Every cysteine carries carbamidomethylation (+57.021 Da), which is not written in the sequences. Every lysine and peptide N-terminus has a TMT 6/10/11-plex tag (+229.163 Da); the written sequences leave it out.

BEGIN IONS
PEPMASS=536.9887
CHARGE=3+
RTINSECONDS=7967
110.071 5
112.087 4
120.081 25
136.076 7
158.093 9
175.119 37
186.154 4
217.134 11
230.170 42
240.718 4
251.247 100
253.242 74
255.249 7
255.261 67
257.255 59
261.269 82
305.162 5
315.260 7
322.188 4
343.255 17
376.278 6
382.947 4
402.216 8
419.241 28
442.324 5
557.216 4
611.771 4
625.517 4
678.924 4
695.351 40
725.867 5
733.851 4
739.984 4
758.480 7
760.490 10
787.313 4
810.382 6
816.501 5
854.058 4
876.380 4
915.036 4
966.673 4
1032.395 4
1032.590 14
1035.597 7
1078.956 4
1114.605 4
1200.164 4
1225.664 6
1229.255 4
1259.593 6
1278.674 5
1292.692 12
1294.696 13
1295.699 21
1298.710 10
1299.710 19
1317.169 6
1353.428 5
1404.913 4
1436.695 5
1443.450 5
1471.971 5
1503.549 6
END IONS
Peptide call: LVKDFEPFR (confident)
Elemental formula: C71[13C]8H123N15[15N]2O18; Share of listed intensity explained: 26%; Bonds covered: 7 of 8; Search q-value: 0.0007; Neutral mass: 1607.944 Da; Residues the ladder does not order: F5-E6
Peak identities: 112.087 is immonium R-NH3, 120.081 is immonium F, 158.093 is y1-NH3, 175.119 is y1, 230.170 is whole tag, 305.162 is y2-NH3, 315.260 is a1, 322.188 is y2, 343.255 is b1, 402.216 is y3-NH3, 419.241 is y3, 442.324 is b2, 695.351 is y5, 810.382 is y6

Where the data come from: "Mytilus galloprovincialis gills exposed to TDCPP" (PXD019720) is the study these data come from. The origin of the sample is Mytilus galloprovincialis. Sample conditions: run type: fraction series; material: gills; mixed conditions: control, solvent control (acetone) and TDCPP 10 µg/L at 7 and 28 days; extract: high pH reversed-phase peptide fraction; fraction: fraction 7. Proteins were proteolysed with trypsin. Mass spectrometer used: LTQ Orbitrap Elite.